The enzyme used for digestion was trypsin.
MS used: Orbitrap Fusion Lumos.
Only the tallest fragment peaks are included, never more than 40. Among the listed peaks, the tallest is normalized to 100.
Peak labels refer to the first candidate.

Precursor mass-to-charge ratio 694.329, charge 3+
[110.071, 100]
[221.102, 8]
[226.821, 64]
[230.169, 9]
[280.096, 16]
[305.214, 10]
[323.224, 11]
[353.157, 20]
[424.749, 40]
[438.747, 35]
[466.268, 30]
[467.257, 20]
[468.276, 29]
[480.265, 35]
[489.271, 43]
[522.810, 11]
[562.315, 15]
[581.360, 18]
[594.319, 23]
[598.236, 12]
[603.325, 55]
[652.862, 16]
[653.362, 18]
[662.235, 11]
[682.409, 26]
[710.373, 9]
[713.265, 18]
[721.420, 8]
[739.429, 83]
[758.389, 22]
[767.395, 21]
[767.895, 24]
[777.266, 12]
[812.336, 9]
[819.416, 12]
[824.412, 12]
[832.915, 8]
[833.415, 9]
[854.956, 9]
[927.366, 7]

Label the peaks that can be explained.
280.096: y2 +M[Oxidation]N; 662.235: y6; 777.266: y7 +N[Deamidated]; 468.276: b1 +[TMTpro]-Y; 581.360: b2 +I; 682.409: b3 +T; 739.429: b4 +G; 438.747: b5^2 +H; 489.271: b6^2 +T; 603.325: b8^2 +LD; 652.862: b9^2 +V; 710.373: b10^2 +N[Deamidated]; 767.395: b12^2 +GG; 832.915: b13^2 +M; 353.157: y3-CH4SO; 598.236: y6-CH4SO; 713.265: y7-CH4SO; 812.336: y8-CH4SO; 927.366: y9-CH4SO; 721.420: b4-H2O; 480.265: b6-H2O^2; 594.319: b8-H2O^2; 758.389: b12-H2O^2; 110.071: immonium H; 305.214: whole tag; 653.362: b9^2 M+1; 767.895: b12^2 M+1; 833.415: b13^2 M+1

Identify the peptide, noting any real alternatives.
[TMTpro]-YITGHTLDVN[Deamidated]GGMHM[Oxidation]N (confidence 95%)

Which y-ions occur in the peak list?
y2, y6 and y7.

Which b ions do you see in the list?
b1, b2, b3, b4, b5, b6, b8, b9, b10, b12 and b13.